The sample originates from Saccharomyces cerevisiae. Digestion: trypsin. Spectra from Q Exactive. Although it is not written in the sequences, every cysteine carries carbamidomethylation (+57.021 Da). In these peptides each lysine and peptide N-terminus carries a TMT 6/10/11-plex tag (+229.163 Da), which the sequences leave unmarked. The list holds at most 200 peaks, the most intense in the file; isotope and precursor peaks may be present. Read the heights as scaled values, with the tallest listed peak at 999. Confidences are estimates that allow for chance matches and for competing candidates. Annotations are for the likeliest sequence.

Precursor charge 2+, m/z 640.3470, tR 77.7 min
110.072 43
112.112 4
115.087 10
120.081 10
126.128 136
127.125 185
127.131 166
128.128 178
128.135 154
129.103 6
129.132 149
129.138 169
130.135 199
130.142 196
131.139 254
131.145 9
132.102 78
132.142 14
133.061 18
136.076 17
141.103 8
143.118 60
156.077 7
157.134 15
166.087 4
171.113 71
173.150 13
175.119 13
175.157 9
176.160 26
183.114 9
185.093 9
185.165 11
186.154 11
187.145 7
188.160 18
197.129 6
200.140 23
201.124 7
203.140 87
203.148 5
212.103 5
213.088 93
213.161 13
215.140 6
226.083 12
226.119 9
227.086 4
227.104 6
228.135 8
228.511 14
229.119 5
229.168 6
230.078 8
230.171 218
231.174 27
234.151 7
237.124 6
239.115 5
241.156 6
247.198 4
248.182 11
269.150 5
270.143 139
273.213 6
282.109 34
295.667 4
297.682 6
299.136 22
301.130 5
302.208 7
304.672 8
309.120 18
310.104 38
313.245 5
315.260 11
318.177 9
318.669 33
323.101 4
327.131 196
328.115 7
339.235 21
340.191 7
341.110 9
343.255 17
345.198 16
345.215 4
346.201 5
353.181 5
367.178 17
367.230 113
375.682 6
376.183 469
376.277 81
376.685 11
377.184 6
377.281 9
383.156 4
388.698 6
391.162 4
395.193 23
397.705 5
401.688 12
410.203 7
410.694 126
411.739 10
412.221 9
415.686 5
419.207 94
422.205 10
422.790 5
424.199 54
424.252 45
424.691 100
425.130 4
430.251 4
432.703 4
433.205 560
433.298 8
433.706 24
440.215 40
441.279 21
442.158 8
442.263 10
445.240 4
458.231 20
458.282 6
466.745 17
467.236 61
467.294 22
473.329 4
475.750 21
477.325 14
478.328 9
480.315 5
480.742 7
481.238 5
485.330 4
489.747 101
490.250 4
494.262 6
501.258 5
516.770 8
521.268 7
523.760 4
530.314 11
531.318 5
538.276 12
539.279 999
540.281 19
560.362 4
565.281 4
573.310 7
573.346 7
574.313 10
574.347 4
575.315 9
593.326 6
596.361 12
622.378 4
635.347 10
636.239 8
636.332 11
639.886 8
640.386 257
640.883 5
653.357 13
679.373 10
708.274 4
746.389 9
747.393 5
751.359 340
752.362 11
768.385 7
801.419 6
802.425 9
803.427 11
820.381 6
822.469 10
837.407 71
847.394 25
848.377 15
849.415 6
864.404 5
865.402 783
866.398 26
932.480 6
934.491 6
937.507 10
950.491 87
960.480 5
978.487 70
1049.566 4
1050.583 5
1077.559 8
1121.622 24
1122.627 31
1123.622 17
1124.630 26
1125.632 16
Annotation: 132.102 -> y1; 203.140 -> y2; 302.208 -> y3; 367.230 -> b1; 424.252 -> b2; 539.279 -> b3; 636.332 -> b4; 751.359 -> b5; 376.183 -> b5(2+); 865.402 -> b6; 433.205 -> b6(2+); 978.487 -> b7; 489.747 -> b7(2+); 1077.559 -> b8; 521.268 -> b3-H2O; 367.178 -> b5-H2O(2+); 847.394 -> b6-H2O; 848.377 -> b6-NH3; 424.199 -> b6-H2O(2+); 424.691 -> b6-NH3(2+); 960.480 -> b7-H2O; 480.742 -> b7-H2O(2+); 481.238 -> b7-NH3(2+); 339.235 -> a1; 837.407 -> a6; 950.491 -> a7; 1049.566 -> a8; 143.118 -> internal VA-CO; 171.113 -> internal VA; 185.093 -> internal DP-CO; 185.165 -> internal IV-CO; 200.140 -> internal NI-CO; 213.088 -> internal DP; 213.161 -> internal IV; 228.135 -> internal NI; 230.078 -> internal DN; 327.131 -> internal PDN; 328.115 -> internal DPD; 440.215 -> internal PDNI; 442.158 -> internal DPDN; 110.072 -> immonium H; 230.171 -> intact tag; 126.128 -> reporter ion; 127.125 -> reporter ion; 127.131 -> reporter ion; 128.128 -> reporter ion; 128.135 -> reporter ion; 129.132 -> reporter ion; 129.138 -> reporter ion; 130.135 -> reporter ion; 130.142 -> reporter ion; 131.139 -> reporter ion; 131.145 -> reporter ion; 132.142 -> reporter ion M+1; 231.174 -> intact tag M+1; 376.685 -> b5(2+) M+1; 377.184 -> b5(2+) M+2; 433.706 -> b6(2+) M+1; 490.250 -> b7(2+) M+1; 540.281 -> b3 M+1; 752.362 -> b5 M+1; 866.398 -> b6 M+1
Matches: {"HGDPDNIVAL": "99%"}
PTMs: only the fixed ones | Elemental formula: C53[13C]4H91N14[15N]O18 | Explained intensity: 77% | Backbone bonds with an ion: 9 of 9 | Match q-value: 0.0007 | Protein: Aminopeptidase Y (APE3, P37302) | Residues: 302-311 | Observed mass: 1278.679 Da | Specificity: one end was not made by the enzyme